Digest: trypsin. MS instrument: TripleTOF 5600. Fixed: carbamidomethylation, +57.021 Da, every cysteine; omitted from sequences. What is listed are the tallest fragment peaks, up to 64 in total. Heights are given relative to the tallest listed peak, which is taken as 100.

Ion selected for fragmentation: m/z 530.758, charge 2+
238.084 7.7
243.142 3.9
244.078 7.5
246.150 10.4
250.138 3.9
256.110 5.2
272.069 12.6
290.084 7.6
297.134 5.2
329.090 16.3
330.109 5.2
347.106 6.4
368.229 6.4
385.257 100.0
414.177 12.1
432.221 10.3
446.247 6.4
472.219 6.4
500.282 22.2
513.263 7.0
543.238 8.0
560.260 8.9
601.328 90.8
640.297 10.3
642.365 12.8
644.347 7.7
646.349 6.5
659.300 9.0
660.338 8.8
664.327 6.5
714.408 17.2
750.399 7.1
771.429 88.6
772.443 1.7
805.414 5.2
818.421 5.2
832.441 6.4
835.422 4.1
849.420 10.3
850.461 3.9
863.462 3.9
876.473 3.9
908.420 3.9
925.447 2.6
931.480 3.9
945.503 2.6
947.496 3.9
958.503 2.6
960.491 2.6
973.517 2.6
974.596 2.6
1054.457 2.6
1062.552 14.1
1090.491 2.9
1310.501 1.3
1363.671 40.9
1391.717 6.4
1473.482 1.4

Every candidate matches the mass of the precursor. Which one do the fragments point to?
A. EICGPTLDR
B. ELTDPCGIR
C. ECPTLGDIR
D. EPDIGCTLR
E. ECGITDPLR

E; ECGITDPLR.

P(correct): 0.99
Labelled peaks: 385.257 is y3+ | 601.328 is y5+ | 771.429 is y7+ | 500.282 is y4+ | 714.408 is y6+ | 329.090 is b3-H2O+ | 272.069 is b2-H2O+ | 290.084 is b2+ | 347.106 is b3+ | 368.229 is y3-NH3+ | 931.480 is y8+